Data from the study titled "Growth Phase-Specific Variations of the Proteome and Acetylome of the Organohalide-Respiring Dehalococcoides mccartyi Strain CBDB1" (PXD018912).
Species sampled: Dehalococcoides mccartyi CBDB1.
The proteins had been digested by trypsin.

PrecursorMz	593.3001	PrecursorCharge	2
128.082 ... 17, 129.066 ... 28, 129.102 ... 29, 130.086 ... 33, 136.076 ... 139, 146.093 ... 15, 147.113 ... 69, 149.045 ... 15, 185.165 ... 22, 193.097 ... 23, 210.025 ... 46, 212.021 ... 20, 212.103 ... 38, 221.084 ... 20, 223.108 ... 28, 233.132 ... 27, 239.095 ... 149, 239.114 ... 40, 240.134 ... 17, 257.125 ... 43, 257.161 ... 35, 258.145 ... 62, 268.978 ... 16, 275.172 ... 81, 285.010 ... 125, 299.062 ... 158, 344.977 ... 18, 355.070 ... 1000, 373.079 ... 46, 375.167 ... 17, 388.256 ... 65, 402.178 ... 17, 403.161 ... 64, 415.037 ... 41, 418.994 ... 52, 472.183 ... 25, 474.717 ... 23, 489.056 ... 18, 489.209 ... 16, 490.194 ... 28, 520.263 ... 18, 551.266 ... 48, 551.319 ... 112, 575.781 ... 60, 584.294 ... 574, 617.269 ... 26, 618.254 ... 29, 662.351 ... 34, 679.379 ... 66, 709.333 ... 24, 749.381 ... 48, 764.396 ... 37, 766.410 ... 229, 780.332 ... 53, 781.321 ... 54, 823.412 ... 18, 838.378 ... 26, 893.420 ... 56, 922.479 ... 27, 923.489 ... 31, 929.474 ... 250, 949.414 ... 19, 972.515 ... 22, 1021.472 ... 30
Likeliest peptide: QQYSQYLQK - near certain, 99%
Modifications: none | Chemical formula: C53H80N14O17 | Monoisotopic mass: 1184.5826 Da | Share of listed intensity explained: 50% | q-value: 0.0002 | Protein: Conserved domain protein (cbdbA799, A0A916NUY1) | Neutral mass: 1184.586 Da | Residues whose order the peaks leave open: none
Peak annotations:
584.294: precursor-H2O++
929.474: y7
766.410: y6
136.076: immonium Y
551.319: y4
275.172: y2
147.113: y1
679.379: y5
388.256: y3
403.161: b3-NH3
258.145: y2-NH3
893.420: b7-H2O
781.321: b6-NH3
780.332: b6-H2O
749.381: y6-NH3
257.125: b2
239.114: b2-H2O
257.161: y2-H2O
662.351: y5-NH3
130.086: y1-NH3
1021.472: b8-H2O
618.254: b5-NH3
129.102: y1-H2O
490.194: b4-NH3
617.269: b5-H2O
520.263: y8-H2O++
402.178: b3-H2O
489.209: b4-H2O